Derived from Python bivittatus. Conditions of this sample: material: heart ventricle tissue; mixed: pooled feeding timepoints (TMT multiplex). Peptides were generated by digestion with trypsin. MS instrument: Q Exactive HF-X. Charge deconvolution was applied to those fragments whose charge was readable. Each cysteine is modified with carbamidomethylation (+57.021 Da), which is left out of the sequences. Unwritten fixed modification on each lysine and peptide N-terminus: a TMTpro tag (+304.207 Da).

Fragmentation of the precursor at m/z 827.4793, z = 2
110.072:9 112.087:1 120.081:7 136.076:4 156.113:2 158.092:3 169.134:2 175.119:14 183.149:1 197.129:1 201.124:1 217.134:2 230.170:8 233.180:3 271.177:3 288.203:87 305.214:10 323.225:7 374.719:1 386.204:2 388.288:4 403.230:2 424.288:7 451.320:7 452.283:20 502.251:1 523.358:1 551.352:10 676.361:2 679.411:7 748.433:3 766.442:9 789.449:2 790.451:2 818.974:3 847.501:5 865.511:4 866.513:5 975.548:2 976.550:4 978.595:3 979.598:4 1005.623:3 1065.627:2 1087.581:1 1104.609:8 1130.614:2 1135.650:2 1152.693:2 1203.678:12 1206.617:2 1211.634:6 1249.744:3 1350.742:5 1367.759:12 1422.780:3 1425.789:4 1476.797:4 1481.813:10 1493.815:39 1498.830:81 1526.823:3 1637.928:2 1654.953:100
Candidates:
* FVQSVLSSVDLR (prob. 99%)
PTMs: only the fixed ones | Molecular formula: C68[13C]7H125N17[15N]2O22 | Calculated mass: 1652.9422 Da | Cleavages seen: 10 of 11 | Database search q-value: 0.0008 | Protein's organism: Python bivittatus | Observed mass: 1652.944 Da | Residues whose order the peaks leave open: S8-V9
Labelled peaks:
112.087: imm R-NH3
120.081: imm F
158.092: y1-NH3
175.119: y1
271.177: y2-NH3
288.203: y2
305.214: whole tag
386.204: y3-NH3
403.230: y3
424.288: a1
452.283: b1
523.358: a2
551.352: b2
676.361: y6
679.411: b3
748.433: b4-H2O
766.442: b4
789.449: y7
790.451: y7 isotope
847.501: b5-H2O
865.511: b5
975.548: y9
978.595: b6
1065.627: b7